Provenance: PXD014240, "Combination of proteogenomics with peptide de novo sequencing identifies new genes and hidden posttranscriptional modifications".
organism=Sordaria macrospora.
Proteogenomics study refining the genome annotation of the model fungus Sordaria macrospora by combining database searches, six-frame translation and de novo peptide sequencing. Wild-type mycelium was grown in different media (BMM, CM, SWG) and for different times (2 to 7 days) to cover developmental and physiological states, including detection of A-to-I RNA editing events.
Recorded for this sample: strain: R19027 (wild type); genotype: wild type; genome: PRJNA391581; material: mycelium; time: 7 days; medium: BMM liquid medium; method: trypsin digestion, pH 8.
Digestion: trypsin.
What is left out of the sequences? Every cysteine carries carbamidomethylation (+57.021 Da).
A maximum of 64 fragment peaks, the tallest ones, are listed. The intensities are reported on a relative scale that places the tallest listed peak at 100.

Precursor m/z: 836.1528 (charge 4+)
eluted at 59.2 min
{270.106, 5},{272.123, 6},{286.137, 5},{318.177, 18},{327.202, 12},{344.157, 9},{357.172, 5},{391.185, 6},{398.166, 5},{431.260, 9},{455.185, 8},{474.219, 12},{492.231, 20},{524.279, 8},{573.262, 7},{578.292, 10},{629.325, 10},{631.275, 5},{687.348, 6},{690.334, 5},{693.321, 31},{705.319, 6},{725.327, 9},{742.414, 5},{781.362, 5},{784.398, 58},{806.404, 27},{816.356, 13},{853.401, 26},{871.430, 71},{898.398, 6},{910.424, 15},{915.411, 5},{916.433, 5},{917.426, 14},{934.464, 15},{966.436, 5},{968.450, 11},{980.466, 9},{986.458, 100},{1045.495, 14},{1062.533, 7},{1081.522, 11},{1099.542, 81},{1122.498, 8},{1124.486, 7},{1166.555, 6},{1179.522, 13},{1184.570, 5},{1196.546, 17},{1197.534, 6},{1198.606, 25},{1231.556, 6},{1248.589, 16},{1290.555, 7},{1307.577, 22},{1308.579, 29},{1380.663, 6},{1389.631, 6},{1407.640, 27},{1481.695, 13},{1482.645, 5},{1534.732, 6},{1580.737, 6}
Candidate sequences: {"NIVGDLAQSGSIGHNNMVTGQGEQQLDM[+15.9949]INGK": "probable"}
PTMs: oxidation on M28 | Monoisotopic mass: 3340.5776 Da | Bonds covered: 10 of 31 | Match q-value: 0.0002 | Taxon: Sordaria macrospora | Order not fixed by the main ion series: N1-V3, G4-V18, T19-Q21, G22-E23, N30-K32
Peak assignments:
{270.106, 5} = unknown,{272.123, 6} = unknown,{286.137, 5} = unknown,{318.177, 18} = y3,{327.202, 12} = b3,{344.157, 9} = unknown,{357.172, 5} = unknown,{391.185, 6} = unknown,{398.166, 5} = unknown,{431.260, 9} = y4,{455.185, 8} = unknown,{474.219, 12} = unknown,{492.231, 20} = unknown,{524.279, 8} = unknown,{573.262, 7} = unknown,{578.292, 10} = y5,{629.325, 10} = y6-CH4SO,{631.275, 5} = unknown,{687.348, 6} = unknown,{690.334, 5} = unknown,{693.321, 31} = y6,{705.319, 6} = unknown,{725.327, 9} = unknown,{742.414, 5} = unknown,{781.362, 5} = unknown,{784.398, 58} = unknown,{806.404, 27} = y7,{816.356, 13} = unknown,{853.401, 26} = unknown,{871.430, 71} = unknown,{898.398, 6} = unknown,{910.424, 15} = unknown,{915.411, 5} = unknown,{916.433, 5} = unknown,{917.426, 14} = unknown,{934.464, 15} = y8,{966.436, 5} = unknown,{968.450, 11} = unknown,{980.466, 9} = unknown,{986.458, 100} = unknown,{1045.495, 14} = y9-NH3,{1062.533, 7} = y9,{1081.522, 11} = unknown,{1099.542, 81} = unknown,{1122.498, 8} = unknown,{1124.486, 7} = unknown,{1166.555, 6} = unknown,{1179.522, 13} = unknown,{1184.570, 5} = unknown,{1196.546, 17} = unknown,{1197.534, 6} = unknown,{1198.606, 25} = unknown,{1231.556, 6} = y11-NH3,{1248.589, 16} = y11,{1290.555, 7} = unknown,{1307.577, 22} = unknown,{1308.579, 29} = unknown,{1380.663, 6} = unknown,{1389.631, 6} = unknown,{1407.640, 27} = unknown,{1481.695, 13} = unknown,{1482.645, 5} = unknown,{1534.732, 6} = y14,{1580.737, 6} = unknown
Apparently also in the isolation window: KMMTPTYGPDGQVLDSPYTFTR [z=3] - 391.19 = b3, 492.23 = b4, 524.28 = y4, 687.35 = y5, 690.33 = b6, 784.40 = y6, 871.43 = y7, 986.46 = y8, 1099.54 = y9, 1122.50 = b10, 1179.52 = b11, 1198.61 = y10, 1307.58 = b12